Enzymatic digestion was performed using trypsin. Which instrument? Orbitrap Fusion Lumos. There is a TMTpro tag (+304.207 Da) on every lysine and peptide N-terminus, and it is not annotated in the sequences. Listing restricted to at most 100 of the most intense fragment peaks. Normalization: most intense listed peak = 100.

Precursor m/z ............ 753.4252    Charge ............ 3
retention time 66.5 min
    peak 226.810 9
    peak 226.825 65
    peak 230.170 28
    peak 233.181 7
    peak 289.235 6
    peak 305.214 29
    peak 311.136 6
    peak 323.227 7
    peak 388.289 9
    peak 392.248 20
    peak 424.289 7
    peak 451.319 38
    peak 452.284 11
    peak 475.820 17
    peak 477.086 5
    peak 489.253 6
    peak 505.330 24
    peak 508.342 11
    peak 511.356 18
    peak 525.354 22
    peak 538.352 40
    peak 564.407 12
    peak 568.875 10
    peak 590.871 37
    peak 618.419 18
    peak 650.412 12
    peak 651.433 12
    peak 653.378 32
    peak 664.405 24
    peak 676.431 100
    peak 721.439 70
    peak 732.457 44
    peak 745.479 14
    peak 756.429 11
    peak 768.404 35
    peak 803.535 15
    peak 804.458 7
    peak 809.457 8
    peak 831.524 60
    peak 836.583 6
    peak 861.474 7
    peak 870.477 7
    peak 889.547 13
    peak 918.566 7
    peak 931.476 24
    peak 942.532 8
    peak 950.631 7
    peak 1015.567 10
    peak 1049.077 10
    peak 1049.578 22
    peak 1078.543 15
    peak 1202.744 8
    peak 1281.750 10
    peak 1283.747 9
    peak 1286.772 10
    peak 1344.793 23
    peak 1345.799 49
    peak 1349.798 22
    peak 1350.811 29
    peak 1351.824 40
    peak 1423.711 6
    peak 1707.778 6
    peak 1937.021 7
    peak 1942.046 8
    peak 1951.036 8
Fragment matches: 451.32 (y1), 538.35 (y2), 653.38 (y3), 768.40 (y4), 931.48 (y5), 1078.54 (y6), 836.58 (b2), 950.63 (b4), 475.82 (b4^2), 525.35 (b5^2), 590.87 (b6^2), 664.41 (b7^2), 305.21 (intact tag)
Putative peptide: KVGGVMFYN[+0.9840]DSK
Confidence in the match: 99%
Elemental formula: C84[13C]21H167N17[15N]6O28S
Calculated monoisotopic mass: 2257.2598 Da
Mass error: -2.7 ppm
Explained intensity: 26%
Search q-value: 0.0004
Protein: UDP-N-acetylmuramoylalanine--D-glutamate ligase (murD, Q6MIF8)
Measured neutral mass: 2257.254 Da